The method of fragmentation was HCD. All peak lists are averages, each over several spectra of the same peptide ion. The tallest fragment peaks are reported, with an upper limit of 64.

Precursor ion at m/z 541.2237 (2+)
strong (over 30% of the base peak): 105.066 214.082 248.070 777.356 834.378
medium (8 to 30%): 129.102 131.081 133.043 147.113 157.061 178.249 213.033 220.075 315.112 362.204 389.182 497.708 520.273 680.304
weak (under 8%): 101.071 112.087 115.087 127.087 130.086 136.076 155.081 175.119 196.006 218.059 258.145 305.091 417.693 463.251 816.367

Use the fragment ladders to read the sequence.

The 2+ precursor at m/z 541.2237 corresponds to a neutral mass of 1080.433 Da.

Take water plus a proton (19.018) as the start and read the y series from the C-terminus:
y1 147.113: +128.095 = K
y3 362.204: +215.091 = a mass that would fit N + T, or Q + S
y4 463.251: +101.047 = T
y5 520.273: +57.022 = G
y(n) 680.304: +160.031 = a mass that would fit C + G
y(n) 777.356: +97.052 = P
y(n) 834.378: +57.022 = G
Interval from the last y ion to the full peptide (MH+): 247.06 = residues left unassigned

b series, read from the N-terminus, beginning at a proton (1.007):
b(n) 248.070: +247.063 = residues left unassigned
b(n) 305.091: +57.021 = G

Sequence with mass gaps: (247.063 Da)GP(160.031 Da)GT(215.091 Da)K.

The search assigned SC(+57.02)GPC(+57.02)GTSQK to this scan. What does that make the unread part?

The gap of 247.063 is SC(+57.02), calculated 247.063.
The gap of 160.031 is C(+57.02), calculated 160.031.
The gap of 215.091 is SQ, calculated 215.091.
Its calculated mass is 1080.433 Da, and the precursor gives 1080.433.

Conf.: 0.99
Ion assignments:
| m/z | ion |
|---|---|
| 147.113 | y1 +K |
| 362.204 | y3 +SQ |
| 463.251 | y4 +T |
| 520.273 | y5 +G |
| 680.304 | y6 +C(+57.02) |
| 777.356 | y7 +P |
| 389.182 | y7^2+ |
| 834.378 | y8 +G |
| 417.693 | y8^2+ |
| 497.708 | y9^2+ +C(+57.02) |
| 248.070 | b2 +SC(+57.02) |
| 305.091 | b3 +G |
| 129.102 | y1-H2O |
| 130.086 | y1-NH3 |
| 258.145 | y2-NH3 |
| 816.367 | y8-H2O |
| 220.075 | a2 |
| 127.087 | internal GP-CO |
| 155.081 | internal GP |
| 218.059 | internal C(+57.02)G |
| 315.112 | internal C(+57.02)GP |
| 101.071 | Imm-Q |
| 133.043 | Imm-C(cam) |